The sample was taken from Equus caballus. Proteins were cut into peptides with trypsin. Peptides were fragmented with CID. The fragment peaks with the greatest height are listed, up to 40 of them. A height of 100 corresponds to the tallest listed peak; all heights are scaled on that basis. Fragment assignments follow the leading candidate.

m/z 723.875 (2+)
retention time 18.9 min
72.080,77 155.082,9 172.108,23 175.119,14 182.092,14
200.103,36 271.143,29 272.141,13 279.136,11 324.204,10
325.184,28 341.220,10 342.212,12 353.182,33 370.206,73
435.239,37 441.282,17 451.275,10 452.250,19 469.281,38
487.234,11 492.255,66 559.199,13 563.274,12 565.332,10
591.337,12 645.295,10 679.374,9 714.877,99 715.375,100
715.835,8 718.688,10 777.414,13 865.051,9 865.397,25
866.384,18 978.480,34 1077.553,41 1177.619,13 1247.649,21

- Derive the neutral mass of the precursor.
  Result 1445.735 Da; calc: (m/z − 1.00728) × 2.

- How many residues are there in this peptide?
  Number of residues: 13.

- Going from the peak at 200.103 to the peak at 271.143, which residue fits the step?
  The interval measures 71.040 and matches alanine (A), residue mass 71.037.

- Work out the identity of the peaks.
  72.080 is Imm-V; 155.082 is internal GP; 172.108 is a2; 175.119 is y1; 182.092 is b2-H2O; 200.103 is b2; 271.143 is b3; 341.220 is internal AAVV; 342.212 is a4; 353.182 is b4-NH3; 370.206 is b4; 435.239 is y3; 441.282 is a5; 451.275 is b5-H2O; 452.250 is b5-NH3; 469.281 is b5; 487.234 is internal VLNC[Carbamidomethyl]; 492.255 is y4; 565.332 is b6-NH3; 679.374 is b7-NH3; 714.877 is precursor-H2O^2+; 715.375 is precursor-NH3^2+; 865.397 is y7; 978.480 is y8; 1077.553 is y9; 1247.649 is y11

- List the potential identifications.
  {"QAAVVLNC[Carbamidomethyl]VGPYR": "90%"}

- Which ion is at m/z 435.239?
  The identity of the m/z 435.239 peak is y3: the last 3 residues (PYR), charge 1+.

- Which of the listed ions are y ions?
  y1, y3, y4, y7, y8, y9 and y11.